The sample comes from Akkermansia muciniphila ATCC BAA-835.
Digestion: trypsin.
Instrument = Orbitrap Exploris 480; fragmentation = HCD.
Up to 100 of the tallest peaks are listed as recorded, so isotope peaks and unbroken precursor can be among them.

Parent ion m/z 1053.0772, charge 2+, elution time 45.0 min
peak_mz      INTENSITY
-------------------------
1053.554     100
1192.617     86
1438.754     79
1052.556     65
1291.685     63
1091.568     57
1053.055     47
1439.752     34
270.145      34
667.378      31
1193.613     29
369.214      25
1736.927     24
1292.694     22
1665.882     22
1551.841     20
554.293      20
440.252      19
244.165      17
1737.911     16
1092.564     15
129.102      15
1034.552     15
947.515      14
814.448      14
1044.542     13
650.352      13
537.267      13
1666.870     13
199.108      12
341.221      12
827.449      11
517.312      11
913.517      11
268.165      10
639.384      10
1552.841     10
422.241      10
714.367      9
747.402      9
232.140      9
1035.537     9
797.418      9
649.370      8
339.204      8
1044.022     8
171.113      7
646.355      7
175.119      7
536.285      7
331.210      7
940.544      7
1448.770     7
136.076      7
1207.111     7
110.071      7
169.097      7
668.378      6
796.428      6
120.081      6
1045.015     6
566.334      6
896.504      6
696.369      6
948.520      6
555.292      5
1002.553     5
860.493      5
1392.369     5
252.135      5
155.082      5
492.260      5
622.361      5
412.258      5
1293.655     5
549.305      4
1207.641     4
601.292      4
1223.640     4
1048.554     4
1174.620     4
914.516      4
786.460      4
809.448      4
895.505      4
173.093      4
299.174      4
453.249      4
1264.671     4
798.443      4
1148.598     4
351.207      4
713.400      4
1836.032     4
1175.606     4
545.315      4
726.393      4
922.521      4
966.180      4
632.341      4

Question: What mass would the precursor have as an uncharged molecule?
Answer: Applying (m/z − 1.00728) × 2 yields 2104.140 Da.

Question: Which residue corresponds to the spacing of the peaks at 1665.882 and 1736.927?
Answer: The two peaks differ by 71.045; this matches alanine (A), residue mass 71.037.

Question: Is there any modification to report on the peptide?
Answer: Nope.

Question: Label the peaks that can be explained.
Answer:
y12 1192.617
y14 1438.754
y13 1291.685
y11 1091.568
y14 13C 1439.752
b3 270.145
b7 667.378
y12 13C 1193.613
b4 369.214
y17 1736.927
y13 13C 1292.694
y16 1665.882
y15 1551.841
b6 554.293
b5 440.252
y11 13C 1092.564
y10 1034.552
y9 947.515
b8 814.448
precursor-NH3^2 1044.542
b7-NH3 650.352
b6-NH3 537.267
b2 199.108
a4 341.221
y5 517.312
b9 913.517
internal PAV 268.165
a7 639.384
y15 13C 1552.841
b5-H2O 422.241
y7 747.402
y2 232.140
b8-NH3 797.418
b7-H2O 649.370
internal PAVA 339.204
a2 171.113
y6 646.355
y1 175.119
b6-H2O 536.285
y3 331.210
internal PA 169.097
b7 13C 668.378
b8-H2O 796.428
F immonium 120.081
internal PAVANL 566.334
y9 13C 948.520
b6 13C 555.292
y20^2 1002.553
y8 860.493
b3-H2O 252.135
a5 412.258
y12-H2O 1174.620
b9 13C 914.516
b9-H2O 895.505
internal ANL 299.174
internal PAVAN 453.249
b4-H2O 351.207
y12-NH3 1175.606

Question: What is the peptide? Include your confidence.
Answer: TPAVANLFVTGSSLTESVVGR - 90%

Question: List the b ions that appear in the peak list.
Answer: b2, b3, b4, b5, b6, b7, b8 and b9.

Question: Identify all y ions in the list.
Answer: y1, y2, y3, y5, y6, y7, y8, y9, y10, y11, y12, y13, y14, y15, y16, y17 and y20.